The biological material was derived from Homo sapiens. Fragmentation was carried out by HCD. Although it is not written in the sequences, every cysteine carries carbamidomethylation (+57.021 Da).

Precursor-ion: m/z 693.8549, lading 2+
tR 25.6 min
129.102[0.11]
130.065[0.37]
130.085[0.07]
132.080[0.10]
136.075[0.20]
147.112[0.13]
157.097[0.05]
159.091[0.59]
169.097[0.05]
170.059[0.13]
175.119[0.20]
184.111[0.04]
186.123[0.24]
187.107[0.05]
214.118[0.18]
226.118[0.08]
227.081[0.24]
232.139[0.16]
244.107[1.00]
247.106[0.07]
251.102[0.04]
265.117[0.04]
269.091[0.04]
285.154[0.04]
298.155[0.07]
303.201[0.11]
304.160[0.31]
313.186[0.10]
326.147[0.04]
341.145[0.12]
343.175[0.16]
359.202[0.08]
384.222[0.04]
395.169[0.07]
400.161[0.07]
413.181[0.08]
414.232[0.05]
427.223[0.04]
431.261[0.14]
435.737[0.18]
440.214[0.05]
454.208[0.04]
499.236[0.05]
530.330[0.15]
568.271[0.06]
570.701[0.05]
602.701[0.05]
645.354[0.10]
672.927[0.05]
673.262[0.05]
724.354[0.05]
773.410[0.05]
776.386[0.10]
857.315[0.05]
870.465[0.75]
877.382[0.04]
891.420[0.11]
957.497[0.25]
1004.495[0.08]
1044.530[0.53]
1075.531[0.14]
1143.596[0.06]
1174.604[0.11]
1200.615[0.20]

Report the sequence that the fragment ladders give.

At charge 2+, a precursor m/z of 693.8549 gives a neutral mass of 1385.695 Da.

With water plus a proton (19.018) as the starting point, the y ladder from the C-terminus reads:
y1 147.112: +128.094 = K
y 303.201: +156.089 = a gap consistent with R, or G + V
y 431.261: +128.060 = Q
y 530.330: +99.069 = V
y 645.354: +115.024 = D
y 773.410: +128.056 = Q
y 870.465: +97.055 = P
y 957.497: +87.032 = S
y 1044.530: +87.033 = S
y 1143.596: +99.066 = V
y 1200.615: +57.019 = G
Delta (MH+ - last y): 186.09 = W

b ladder, read from the N-terminal end, beginning with a proton (1.007):
b2 244.107: +243.100 = a gap consistent with D + Q, or E + N, or G + W
b3 343.175: +99.068 = V

Together the steps give WGVSSPQDVQ<gap 156.089>K, with each open stretch written as its mass.

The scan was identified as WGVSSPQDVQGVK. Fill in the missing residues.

GV accounts for the 156.089 gap (calc. 156.090).
The whole peptide comes to 1385.694 Da, against 1385.695 measured.

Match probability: 99%
Marked peaks:
m/z 147.11: y1
m/z 303.20: y3
m/z 431.26: y4
m/z 530.33: y5
m/z 645.35: y6
m/z 773.41: y7
m/z 870.47: y8
m/z 435.74: y8^2+
m/z 957.50: y9
m/z 1044.53: y10
m/z 1143.60: y11
m/z 1200.62: y12
m/z 244.11: b2
m/z 343.18: b3
m/z 129.10: y1-18
m/z 130.09: y1-17
m/z 414.23: y4-17
m/z 427.22: y8-17^2+
m/z 157.10: internal-GV
m/z 169.10: internal-VS-18
m/z 187.11: internal-VS
m/z 226.12: internal-PQ
m/z 285.15: internal-VQG
m/z 341.15: internal-PQD
m/z 384.22: internal-VQGV
m/z 440.21: internal-PQDV
m/z 568.27: internal-PQDVQ
m/z 159.09: Imm-W